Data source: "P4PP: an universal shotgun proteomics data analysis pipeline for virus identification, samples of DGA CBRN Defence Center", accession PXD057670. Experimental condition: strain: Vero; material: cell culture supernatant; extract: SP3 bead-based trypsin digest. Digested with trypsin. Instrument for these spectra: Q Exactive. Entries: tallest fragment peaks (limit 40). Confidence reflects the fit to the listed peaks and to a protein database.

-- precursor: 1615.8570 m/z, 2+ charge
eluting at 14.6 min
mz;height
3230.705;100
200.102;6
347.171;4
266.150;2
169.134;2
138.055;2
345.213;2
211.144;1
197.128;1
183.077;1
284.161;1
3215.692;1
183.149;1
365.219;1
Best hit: AQFVPLPVSVSVEFAVAATDCIAKEVVDPTK (prob. 0.60)
Measured neutral mass: 3229.699 Da
Matched peaks: b2-NH3 at 183.077; b2 at 200.102; y3 at 345.213; b3 at 347.171; precursor at 3230.705